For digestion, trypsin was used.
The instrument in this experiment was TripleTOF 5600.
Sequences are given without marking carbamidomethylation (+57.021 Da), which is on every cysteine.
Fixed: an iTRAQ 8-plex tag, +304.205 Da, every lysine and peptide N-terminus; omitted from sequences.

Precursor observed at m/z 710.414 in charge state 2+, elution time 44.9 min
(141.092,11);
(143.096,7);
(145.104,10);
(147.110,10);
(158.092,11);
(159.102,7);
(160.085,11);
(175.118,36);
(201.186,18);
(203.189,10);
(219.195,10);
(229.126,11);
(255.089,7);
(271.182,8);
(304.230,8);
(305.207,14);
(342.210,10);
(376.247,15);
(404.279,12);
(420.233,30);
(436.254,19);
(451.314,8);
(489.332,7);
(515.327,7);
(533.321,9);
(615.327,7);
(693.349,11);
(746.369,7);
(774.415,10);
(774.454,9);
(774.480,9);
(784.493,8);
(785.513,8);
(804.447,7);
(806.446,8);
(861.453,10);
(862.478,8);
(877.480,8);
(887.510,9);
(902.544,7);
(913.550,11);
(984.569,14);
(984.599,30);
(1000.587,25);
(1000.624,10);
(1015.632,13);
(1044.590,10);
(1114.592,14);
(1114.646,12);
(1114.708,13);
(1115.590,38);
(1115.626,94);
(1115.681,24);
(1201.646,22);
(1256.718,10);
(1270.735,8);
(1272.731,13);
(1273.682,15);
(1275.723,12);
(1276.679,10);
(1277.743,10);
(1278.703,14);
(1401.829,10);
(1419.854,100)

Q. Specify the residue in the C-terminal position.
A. R, arginine.

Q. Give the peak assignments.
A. 175.12 y1; 784.49 y8; 913.55 y9; 984.60 y10; 436.25 b1; 693.35 b4; 806.45 b5; 877.48 b6; 158.09 y1-NH3; 229.13 y2-NH3; 342.21 y3-NH3

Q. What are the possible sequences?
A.
* MAEGLALALAR - 99%